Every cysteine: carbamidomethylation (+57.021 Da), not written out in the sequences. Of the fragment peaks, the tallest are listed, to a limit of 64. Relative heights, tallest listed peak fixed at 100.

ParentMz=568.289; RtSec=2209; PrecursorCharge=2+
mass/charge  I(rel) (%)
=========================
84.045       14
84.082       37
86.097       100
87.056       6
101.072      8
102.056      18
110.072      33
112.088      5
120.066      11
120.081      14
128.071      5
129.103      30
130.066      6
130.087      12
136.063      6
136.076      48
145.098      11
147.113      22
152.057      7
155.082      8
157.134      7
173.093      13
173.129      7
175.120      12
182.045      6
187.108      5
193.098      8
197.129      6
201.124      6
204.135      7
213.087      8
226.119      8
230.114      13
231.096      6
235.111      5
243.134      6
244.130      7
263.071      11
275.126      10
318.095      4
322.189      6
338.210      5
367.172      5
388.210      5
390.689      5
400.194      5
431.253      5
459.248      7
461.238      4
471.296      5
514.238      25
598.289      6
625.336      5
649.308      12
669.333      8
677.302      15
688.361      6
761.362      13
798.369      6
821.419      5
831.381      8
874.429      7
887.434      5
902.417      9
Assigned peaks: y1 = 147.113, y2 = 204.135, y4 = 461.238, y5 = 598.289, y6 = 669.333, y7 = 798.369, b3 = 338.210, y1-H2O = 129.103, y1-NH3 = 130.087, y2-NH3 = 187.108, y7-H2O^2 = 390.689, a1 = 84.045, a2 = 197.129, imm(K-NH3) = 84.082, imm(L/I) = 86.097, imm(Q) = 101.072, imm(E) = 102.056, imm(H) = 110.072
Sequences that fit:
  [Gln->pyro-Glu]-QLIEAHEQGK (prob. 99%)
Formula: C49H78N14O17
Share of listed intensity explained: 44%
Bonds covered: 6 of 9
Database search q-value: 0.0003
Protein: Elongator complex protein 3 (ELP3, Q9H9T3)
Species: Homo sapiens
Residues whose order the peaks leave open: Q1-I3, E7-Q8

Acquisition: Species of origin: Homo sapiens. Sample details: time: 3 h; method: label-free. For digestion, trypsin was used. MS2 fragmentation method: HCD.